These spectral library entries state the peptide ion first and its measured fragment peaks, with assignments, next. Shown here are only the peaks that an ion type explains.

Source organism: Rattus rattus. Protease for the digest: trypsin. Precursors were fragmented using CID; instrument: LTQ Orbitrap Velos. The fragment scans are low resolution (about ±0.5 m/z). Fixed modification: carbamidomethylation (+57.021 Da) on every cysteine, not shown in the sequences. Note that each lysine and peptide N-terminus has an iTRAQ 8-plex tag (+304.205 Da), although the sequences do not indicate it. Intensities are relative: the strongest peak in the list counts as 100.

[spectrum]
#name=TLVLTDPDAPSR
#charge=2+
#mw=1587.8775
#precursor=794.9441
Mass|Relative|Ion
359.34|2|y3
406.39|4|b1
430.35|66|y4
431.34|10|y4 M+1
501.37|4|b2-H2O
519.37|9|b2
520.40|1|b2 M+1
590.41|3|a3
600.38|3|b3-H2O
618.38|18|b3
619.34|3|b3 M+1
625.25|2|y6-NH3
642.23|100|y6
643.19|29|y6 M+1
731.37|11|b4
732.34|3|b4 M+1
757.20|2|y7
814.34|3|b5-H2O
832.33|3|b5
858.16|5|y8
859.10|2|y8 M+1
929.26|13|b6-H2O
930.28|5|b6-H2O M+1
947.29|81|b6
948.21|36|b6 M+1
971.20|13|y9
972.17|6|y9 M+1
1159.36|13|b8
1183.72|9|y11
1184.84|4|y11 M+1
1230.81|2|b9
ID confidence: confident

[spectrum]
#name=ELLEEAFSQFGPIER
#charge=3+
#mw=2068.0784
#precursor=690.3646
Mass|Relative|Ion
304.38|7|y2
434.34|9|b1
514.32|98|y4
515.36|10|y4 M+1
540.96|5|y9²⁺
547.38|6|b2
568.85|29|b7²⁺
571.35|99|y5
572.51|10|y5 M+1
603.42|19|b8-H2O²⁺
612.46|24|b8²⁺
660.58|16|b3
718.46|63|y6
719.54|5|y6 M+1
749.93|100|b10²⁺
778.57|81|b11²⁺
789.60|13|b4
846.55|18|y7
883.41|10|b13²⁺
918.61|19|b5
933.59|14|y8
948.16|10|b14²⁺
989.66|43|b6
1136.69|19|b7
ID confidence: confident